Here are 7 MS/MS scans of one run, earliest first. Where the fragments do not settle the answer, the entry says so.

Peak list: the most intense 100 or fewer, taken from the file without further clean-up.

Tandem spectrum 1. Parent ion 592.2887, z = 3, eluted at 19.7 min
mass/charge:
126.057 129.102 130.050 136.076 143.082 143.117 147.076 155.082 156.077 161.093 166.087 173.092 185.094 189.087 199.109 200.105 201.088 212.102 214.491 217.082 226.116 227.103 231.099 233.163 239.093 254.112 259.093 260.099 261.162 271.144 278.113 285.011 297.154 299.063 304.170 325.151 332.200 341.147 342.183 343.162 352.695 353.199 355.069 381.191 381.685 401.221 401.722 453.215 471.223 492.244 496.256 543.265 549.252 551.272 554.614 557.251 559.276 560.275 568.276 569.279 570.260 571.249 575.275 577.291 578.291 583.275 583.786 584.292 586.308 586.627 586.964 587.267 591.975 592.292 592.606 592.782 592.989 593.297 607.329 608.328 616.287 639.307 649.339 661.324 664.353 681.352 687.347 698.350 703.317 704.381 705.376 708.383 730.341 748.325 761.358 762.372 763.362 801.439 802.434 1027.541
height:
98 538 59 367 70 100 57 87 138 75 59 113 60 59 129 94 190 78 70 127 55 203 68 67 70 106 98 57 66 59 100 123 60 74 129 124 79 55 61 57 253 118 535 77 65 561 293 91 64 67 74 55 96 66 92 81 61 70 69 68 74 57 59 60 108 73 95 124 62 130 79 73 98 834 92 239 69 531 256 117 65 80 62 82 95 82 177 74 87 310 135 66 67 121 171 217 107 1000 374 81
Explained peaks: immonium Y (136.08) | y1 (156.08) | a2 (173.09) | b2 (201.09) | b3-H2O (254.11) | y5²⁺ (304.17) | b4-H2O (325.15) | int NPE (341.15) | b4 (343.16) | y6²⁺ (352.70) | y6²⁺ M+1 (353.20) | y7²⁺ (401.22) | y7²⁺ M+1 (401.72) | b5-H2O (453.22) | b5 (471.22) | precursor³⁺ (592.29) | y5 (607.33) | y5 M+1 (608.33) | b6-H2O (616.29) | y6-NH3 (687.35) | y6 (704.38) | b7 (748.33) | y7 (801.44) | y9 (1027.54)
Possible peptides:
1) EAAAQYNPEPPPPRTH | 99%
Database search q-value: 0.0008

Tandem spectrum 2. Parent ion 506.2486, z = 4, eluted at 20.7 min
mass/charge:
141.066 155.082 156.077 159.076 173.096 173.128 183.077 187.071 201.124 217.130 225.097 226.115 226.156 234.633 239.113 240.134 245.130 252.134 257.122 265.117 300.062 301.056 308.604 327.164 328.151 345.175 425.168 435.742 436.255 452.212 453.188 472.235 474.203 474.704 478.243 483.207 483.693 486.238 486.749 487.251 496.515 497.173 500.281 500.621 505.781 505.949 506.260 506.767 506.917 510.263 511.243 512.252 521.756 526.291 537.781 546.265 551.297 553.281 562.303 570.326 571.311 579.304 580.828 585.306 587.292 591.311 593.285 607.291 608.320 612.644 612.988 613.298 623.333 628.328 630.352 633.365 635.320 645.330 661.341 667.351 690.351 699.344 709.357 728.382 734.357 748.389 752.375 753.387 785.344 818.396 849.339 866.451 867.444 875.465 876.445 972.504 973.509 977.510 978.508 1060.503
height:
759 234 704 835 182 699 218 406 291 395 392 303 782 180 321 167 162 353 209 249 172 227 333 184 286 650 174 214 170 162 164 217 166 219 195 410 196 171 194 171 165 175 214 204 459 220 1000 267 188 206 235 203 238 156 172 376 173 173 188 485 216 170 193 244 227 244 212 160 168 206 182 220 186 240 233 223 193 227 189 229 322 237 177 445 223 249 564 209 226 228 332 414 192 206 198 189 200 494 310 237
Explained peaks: y1 (156.08) | a2 (159.08) | b2 (187.07) | y2-H2O (239.11) | y2 (257.12) | y7²⁺ (425.17) | y8²⁺ (474.70) | b10²⁺ (537.78) | y10²⁺ (607.29) | y16³⁺ (612.64) | y12-H2O²⁺ (690.35) | y12²⁺ (699.34) | y7-CH4SO (785.34) | y14²⁺ (818.40) | y7 (849.34)
Possible peptides:
1) GESITHALKHVSDDM(+15.99)KTH | 99%
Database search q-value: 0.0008

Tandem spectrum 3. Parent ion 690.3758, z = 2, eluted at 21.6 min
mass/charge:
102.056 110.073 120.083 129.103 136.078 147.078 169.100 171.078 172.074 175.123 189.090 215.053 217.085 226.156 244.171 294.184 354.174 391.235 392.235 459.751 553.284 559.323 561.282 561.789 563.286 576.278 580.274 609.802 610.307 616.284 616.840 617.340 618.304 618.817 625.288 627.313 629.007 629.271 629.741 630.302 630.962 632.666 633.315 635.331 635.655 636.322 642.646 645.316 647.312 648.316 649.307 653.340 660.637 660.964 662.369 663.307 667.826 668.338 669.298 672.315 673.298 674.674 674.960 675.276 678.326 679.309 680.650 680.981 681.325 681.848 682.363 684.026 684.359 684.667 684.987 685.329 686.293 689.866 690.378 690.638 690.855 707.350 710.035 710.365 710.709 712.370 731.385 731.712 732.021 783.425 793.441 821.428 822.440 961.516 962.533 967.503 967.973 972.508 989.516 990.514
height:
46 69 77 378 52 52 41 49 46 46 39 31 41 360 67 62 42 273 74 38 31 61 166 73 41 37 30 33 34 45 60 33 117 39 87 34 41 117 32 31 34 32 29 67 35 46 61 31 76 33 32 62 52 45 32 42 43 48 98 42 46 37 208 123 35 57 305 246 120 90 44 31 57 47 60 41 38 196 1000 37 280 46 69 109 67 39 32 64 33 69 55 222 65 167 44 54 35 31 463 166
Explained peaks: immonium F (120.08) | y2 (294.18) | y3 (391.24) | y3 M+1 (392.24) | b10²⁺ (459.75) | y5 (559.32) | b7-H2O (635.33) | b7-NH3 (636.32) | b7 (653.34) | precursor²⁺ (690.38) | b9 (821.43) | y10 (972.51) | b11 (989.52) | b11 M+1 (990.51)
Possible peptides:
1) RGPPASSPAPAPKF | 90%
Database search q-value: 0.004

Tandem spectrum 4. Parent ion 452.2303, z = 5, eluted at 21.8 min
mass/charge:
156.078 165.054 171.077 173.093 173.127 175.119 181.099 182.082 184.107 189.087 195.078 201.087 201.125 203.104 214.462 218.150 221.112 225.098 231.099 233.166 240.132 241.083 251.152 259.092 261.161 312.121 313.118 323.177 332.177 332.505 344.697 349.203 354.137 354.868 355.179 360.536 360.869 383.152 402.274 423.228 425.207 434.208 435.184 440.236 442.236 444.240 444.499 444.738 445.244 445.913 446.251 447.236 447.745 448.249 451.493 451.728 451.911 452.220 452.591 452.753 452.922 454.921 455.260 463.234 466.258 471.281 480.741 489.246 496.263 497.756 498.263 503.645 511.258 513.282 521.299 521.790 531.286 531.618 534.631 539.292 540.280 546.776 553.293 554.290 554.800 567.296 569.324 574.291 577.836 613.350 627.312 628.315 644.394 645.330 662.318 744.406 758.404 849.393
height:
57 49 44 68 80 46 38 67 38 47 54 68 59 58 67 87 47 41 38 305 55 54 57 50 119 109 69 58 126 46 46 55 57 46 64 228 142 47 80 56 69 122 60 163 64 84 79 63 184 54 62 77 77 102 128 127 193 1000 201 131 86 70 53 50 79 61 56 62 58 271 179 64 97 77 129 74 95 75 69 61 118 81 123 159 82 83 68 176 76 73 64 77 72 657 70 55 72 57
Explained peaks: y2-H2O (203.10) | y2 (221.11) | y4-NH3²⁺ (240.13) | b2 (251.15) | b8³⁺ (332.18) | y3 (349.20) | y7²⁺ (425.21) | b7²⁺ (440.24) | b8-NH3²⁺ (489.25) | b8²⁺ (497.76) | y9²⁺ (511.26) | b4 (521.30) | b9²⁺ (554.29) | b11-H2O²⁺ (645.33) | y7 (849.39)
Possible peptides:
1) HLRNKTEDLEATSEHFKTT | 99%
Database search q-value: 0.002

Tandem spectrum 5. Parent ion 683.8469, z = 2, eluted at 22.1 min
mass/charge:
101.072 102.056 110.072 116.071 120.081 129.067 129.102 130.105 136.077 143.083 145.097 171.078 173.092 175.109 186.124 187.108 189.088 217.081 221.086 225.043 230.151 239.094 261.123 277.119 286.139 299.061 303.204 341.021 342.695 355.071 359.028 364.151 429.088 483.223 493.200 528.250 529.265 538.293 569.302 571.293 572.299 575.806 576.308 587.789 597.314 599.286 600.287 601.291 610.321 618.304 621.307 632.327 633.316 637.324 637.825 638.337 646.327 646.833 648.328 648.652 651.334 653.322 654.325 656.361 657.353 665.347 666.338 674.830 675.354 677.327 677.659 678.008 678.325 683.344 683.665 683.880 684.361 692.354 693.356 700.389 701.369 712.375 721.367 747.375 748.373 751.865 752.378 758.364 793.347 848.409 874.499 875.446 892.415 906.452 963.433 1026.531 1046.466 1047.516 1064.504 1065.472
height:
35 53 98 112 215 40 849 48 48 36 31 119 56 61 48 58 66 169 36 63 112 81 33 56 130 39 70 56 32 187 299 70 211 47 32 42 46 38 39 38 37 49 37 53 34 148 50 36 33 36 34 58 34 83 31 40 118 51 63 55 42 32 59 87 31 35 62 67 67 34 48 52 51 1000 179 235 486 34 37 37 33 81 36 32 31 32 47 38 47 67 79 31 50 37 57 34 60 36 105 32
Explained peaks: immonium E (102.06) | immonium F (120.08) | y2 (175.11) | a2 (189.09) | b2 (217.08) | int DVA (286.14) | y3 (303.20) | b3 (364.15) | b4 (493.20) | y11²⁺ (575.81) | y11²⁺ M+1 (576.31) | b11-H2O²⁺ (587.79) | y12²⁺ (633.32) | b12-H2O²⁺ (637.32) | b12-H2O²⁺ M+1 (637.83) | b12²⁺ (646.33) | b12²⁺ M+1 (646.83) | precursor-H2O²⁺ (674.83) | b7 (793.35) | y9 (874.50) | b8 (892.42) | b9 (963.43) | b10-H2O (1046.47) | b10 (1064.50)
Possible peptides:
1) TDFEGKDVATKVG | 99%
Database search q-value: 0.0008

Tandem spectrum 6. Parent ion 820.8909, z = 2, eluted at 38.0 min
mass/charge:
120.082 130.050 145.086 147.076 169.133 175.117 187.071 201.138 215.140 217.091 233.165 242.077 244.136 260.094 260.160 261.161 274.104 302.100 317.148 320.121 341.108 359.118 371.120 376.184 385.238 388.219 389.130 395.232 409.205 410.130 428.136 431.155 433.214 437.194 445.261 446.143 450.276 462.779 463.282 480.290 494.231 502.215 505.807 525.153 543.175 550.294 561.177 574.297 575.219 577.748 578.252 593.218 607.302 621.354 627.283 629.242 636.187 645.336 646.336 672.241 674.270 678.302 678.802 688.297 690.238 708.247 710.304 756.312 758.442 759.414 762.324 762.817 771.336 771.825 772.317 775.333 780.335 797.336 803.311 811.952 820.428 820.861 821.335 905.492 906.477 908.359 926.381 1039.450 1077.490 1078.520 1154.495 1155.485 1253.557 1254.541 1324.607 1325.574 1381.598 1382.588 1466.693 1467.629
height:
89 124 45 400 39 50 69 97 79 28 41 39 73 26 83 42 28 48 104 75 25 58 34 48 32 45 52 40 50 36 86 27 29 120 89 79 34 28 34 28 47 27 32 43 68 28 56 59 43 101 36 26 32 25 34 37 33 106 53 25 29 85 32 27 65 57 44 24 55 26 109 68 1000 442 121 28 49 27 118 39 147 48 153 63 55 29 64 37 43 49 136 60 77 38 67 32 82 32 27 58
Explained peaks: y1-NH3 (130.05) | y1 (147.08) | y2 (260.16) | y4 (388.22) | b5 (494.23) | b11²⁺ (577.75) | b11²⁺ M+1 (578.25) | b12²⁺ (627.28) | b7 (710.30) | b8 (797.34) | b9-H2O (908.36) | b9 (926.38) | b10 (1039.45) | b11 (1154.50) | b12 (1253.56) | b13 (1324.61) | b14 (1381.60)
Possible peptides:
1) GAHDLSESELDVAGLQ | 99%
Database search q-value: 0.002

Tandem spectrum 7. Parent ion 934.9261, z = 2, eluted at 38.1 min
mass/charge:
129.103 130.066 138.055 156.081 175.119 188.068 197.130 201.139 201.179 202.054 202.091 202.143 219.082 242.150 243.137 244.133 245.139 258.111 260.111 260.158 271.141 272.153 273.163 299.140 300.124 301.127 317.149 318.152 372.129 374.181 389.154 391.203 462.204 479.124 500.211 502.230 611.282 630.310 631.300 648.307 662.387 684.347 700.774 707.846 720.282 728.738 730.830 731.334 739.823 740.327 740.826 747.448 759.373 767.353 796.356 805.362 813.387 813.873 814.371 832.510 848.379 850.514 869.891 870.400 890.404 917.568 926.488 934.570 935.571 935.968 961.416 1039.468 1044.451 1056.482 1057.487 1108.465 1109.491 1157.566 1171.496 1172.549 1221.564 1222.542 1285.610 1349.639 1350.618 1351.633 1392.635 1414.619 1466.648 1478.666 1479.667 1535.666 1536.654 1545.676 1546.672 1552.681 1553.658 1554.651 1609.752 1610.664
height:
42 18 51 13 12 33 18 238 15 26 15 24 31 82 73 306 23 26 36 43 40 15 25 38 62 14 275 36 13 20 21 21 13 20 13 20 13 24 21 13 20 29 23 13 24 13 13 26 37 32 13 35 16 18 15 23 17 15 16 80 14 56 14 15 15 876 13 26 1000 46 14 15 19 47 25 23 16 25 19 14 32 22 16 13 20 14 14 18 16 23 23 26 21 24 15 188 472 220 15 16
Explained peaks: b2 (219.08) | y2-H2O (242.15) | y2-NH3 (243.14) | y2 (260.16) | y3-NH3 (374.18) | y3 (391.20) | b4 (462.20) | y4-H2O (502.23) | b10²⁺ (611.28) | y10-NH3²⁺ (631.30) | y5 (648.31) | b6 (720.28) | b12-H2O²⁺ (730.83) | b12-NH3²⁺ (731.33) | b12²⁺ (739.82) | b12²⁺ M+1 (740.33) | b12²⁺ M+2 (740.83) | b13-H2O²⁺ (796.36) | b13²⁺ (805.36) | b7 (848.38) | y14-H2O²⁺ (890.40) | b8-H2O (961.42) | b9 (1108.47) | b10 (1221.56) | b11-CH4SO (1285.61) | b11 (1349.64) | b12 (1478.67) | b12 M+1 (1479.67)
Possible peptides:
1) AM(+15.99)KDEEKMEIQEMQL | 75%
2) AM(+15.99)KDEEKMELQEMQL | 10%
These differ only by I and L, which have the same mass.

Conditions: The origin of the sample is Homo sapiens. Healthy donors gave serum before a meal and 3, 5, 7 and 9 h after a meal to follow how microbiota-derived (non-human) peptides in the bloodstream change over time after food intake. Serum peptidomes were searched against a combined human and human-microbiota protein database. Conditions of this sample: material: blood serum; clinical group: healthy; extract: endogenous peptides (below 10 kDa ultrafiltrate, C18 desalted). The peptides were measured without protease digestion. Which instrument? Q Exactive HF.